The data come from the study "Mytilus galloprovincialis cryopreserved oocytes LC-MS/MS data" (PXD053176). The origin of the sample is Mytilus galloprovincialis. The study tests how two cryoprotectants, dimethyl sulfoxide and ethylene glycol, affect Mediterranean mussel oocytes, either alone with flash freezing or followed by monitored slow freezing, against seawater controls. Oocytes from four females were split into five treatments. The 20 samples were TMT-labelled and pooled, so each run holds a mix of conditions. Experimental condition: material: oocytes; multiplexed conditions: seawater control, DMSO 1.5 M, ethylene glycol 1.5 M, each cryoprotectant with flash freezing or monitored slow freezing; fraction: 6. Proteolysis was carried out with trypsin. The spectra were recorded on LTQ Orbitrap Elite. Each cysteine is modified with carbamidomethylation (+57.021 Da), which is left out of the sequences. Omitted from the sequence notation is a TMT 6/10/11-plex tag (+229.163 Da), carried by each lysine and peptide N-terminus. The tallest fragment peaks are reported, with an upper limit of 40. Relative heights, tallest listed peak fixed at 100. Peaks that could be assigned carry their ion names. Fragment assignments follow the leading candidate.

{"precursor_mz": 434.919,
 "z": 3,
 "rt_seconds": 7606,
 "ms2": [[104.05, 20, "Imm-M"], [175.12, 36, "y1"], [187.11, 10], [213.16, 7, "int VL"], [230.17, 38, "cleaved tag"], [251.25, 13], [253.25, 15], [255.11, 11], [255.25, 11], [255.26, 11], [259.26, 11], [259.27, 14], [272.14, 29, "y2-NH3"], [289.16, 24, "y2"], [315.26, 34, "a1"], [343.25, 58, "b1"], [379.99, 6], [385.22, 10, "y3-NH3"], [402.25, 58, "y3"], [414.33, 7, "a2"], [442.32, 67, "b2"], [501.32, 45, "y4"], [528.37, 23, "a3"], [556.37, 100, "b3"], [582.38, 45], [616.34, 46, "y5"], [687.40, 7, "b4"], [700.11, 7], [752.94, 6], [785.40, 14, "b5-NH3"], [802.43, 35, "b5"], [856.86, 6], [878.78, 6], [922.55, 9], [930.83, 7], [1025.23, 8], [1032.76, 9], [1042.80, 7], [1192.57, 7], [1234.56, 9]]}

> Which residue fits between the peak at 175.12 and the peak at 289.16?
gap=114.04; residue=asparagine (N); residue mass=114.04

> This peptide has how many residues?
Number of residues: 9.

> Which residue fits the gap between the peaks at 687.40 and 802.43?
That is a gap of 115.03, so it matches aspartate (D) (residue mass 115.03).

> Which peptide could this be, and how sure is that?
LVNMDVLNR (99%)

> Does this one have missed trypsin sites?
Zero.

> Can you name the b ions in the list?
b1, b2, b3, b4 and b5.